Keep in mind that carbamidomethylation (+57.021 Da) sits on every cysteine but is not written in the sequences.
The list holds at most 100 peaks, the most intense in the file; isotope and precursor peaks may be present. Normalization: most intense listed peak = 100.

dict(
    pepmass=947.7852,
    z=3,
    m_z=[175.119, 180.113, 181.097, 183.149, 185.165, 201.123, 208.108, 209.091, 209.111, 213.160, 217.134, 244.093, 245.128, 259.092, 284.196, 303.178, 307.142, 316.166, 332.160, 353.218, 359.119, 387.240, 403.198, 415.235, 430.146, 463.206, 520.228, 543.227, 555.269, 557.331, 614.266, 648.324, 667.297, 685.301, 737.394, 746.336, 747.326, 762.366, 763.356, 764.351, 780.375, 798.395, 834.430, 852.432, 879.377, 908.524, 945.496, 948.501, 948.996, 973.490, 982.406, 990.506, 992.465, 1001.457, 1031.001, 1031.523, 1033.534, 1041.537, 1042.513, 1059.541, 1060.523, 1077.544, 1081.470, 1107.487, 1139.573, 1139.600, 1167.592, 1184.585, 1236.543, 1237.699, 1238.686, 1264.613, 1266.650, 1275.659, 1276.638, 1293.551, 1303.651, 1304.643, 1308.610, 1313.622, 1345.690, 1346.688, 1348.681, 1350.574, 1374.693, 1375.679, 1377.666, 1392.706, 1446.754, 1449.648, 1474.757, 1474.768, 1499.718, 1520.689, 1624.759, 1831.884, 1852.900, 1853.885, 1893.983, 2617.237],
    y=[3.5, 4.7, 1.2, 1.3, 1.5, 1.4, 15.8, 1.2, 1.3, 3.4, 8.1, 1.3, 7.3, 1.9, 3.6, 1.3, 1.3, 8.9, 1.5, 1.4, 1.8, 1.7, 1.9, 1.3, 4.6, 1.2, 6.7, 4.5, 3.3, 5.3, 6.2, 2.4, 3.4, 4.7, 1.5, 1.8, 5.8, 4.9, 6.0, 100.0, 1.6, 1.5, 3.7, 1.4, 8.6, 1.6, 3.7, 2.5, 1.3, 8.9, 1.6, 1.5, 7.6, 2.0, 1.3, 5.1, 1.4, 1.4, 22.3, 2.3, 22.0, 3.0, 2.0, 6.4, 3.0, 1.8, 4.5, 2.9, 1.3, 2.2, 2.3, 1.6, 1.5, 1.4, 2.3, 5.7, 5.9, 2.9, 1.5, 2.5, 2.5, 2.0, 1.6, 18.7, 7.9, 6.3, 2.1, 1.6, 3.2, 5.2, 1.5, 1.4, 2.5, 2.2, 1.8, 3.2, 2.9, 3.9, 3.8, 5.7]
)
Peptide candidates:
1. QPPWRDPLSPFAVGGEDLDPFGCQR [near certain, 99%]
Monoisotopic mass: 2840.3340 Da | Intensity explained: 66% | Source protein: Proteasome inhibitor PI31 subunit (Psmf1, G3H6Y0) | Species: Cricetulus griseus
Peak annotations: {"175.12": "y_1", "201.12": "LS internal", "208.11": "b_2-H2O", "209.09": "b_2-NH3", "209.11": "b_2-H2O iso1", "217.13": "PF-CO internal", "244.09": "GGE internal", "245.13": "PF internal", "303.18": "y_2", "316.17": "PFA internal", "332.16": "SPF internal", "359.12": "GGED internal", "403.20": "SPFA internal", "415.24": "PFAV internal", "463.21": "y_3", "520.23": "y_4", "555.27": "PWRD internal", "648.32": "b_5-NH3", "667.30": "y_5", "737.39": "b_13-H2O^2+", "747.33": "y_6-NH3", "762.37": "b_6-H2O", "763.36": "b_6-NH3", "764.35": "y_6", "780.38": "b_6", "879.38": "y_7", "973.49": "b_8-NH3", "990.51": "b_8", "992.47": "y_8", "1031.00": "b_19-NH3^2+", "1059.54": "b_9-H2O", "1060.52": "b_9-NH3", "1077.54": "b_9", "1107.49": "y_9", "1236.54": "y_10", "1293.55": "y_11", "1303.65": "b_11-H2O", "1308.61": "y_23^2+", "1350.57": "y_12", "1374.69": "b_12-H2O", "1375.68": "b_12-NH3", "1392.71": "b_12", "1449.65": "y_13", "1474.76": "b_13-NH3", "1520.69": "y_14", "1831.88": "b_17-H2O"}

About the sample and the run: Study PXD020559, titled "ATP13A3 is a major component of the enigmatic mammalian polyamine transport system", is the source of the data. Species sampled: Cricetulus griseus. Recorded for this sample: strain: CHO cells; material: cells; extract: membrane fraction. Proteolysis: trypsin. The mass spectrometer used for acquisition was Q Exactive HF. Charge deconvolution was applied to those fragments whose charge was readable.